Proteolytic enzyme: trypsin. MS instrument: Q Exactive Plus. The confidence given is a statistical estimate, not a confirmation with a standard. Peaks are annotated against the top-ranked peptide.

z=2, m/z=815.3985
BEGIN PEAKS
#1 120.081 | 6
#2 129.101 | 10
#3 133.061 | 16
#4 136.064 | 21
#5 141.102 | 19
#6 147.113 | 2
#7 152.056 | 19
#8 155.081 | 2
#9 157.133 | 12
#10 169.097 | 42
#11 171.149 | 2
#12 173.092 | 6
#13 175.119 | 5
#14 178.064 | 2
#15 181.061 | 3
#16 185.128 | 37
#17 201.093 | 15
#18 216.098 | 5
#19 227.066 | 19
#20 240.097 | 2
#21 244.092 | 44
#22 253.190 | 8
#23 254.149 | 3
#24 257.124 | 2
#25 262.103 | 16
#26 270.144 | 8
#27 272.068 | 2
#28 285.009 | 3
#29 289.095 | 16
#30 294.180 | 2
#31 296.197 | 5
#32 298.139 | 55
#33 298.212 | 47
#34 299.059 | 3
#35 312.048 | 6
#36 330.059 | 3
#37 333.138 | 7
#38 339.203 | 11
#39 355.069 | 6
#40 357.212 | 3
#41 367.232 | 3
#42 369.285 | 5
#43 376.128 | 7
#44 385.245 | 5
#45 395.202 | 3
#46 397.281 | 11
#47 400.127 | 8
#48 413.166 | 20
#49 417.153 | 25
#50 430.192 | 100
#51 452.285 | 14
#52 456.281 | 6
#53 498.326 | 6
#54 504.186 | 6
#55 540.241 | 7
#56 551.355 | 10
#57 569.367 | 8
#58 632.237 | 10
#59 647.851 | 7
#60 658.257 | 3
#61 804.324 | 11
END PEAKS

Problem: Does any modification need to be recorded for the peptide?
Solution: Yes, the peptide bears carbamidomethylation on C9.

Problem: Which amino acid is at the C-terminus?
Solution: Asparagine, symbol N.

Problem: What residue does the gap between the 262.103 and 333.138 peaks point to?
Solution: The observed gap, 71.035, agrees with the residue mass of alanine (A), 71.037.

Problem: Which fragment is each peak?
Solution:
- y1, 133.061
- internal PA-28, 141.102
- internal TA-18, 155.081
- a2, 157.133
- internal PA, 169.097
- internal TA, 173.092
- b2, 185.128
- internal SQ, 216.098
- y2-18, 244.092
- internal QQ, 257.124
- y2, 262.103
- internal QC[Carbamidomethyl], 289.095
- internal PAE, 298.139
- b3, 298.212
- y3, 333.138
- a4, 369.285
- internal SQC[Carbamidomethyl], 376.128
- internal LVTA, 385.245
- b4, 397.281
- y4-17, 413.166
- internal QC[Carbamidomethyl]Q, 417.153
- y4, 430.192
- b5, 498.326
- internal SQC[Carbamidomethyl]Q, 504.186
- y5-18, 540.241
- b6-18, 551.355
- b6, 569.367

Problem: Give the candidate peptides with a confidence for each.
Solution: ALLVTASQC[Carbamidomethyl]QQPAEN
How sure: very strong

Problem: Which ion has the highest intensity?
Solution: m/z 430.192 is labelled y4, which refers to the last 4 residues (PAEN), charge 1+.

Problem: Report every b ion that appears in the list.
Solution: b2, b3, b4, b5 and b6.

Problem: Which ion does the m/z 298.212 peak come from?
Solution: Identity of m/z 298.212: b3 - the first 3 residues (ALL), charge 1+.

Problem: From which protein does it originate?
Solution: Adenylyl cyclase-associated protein 1 (CAP1, Q01518), residues 85 to 99.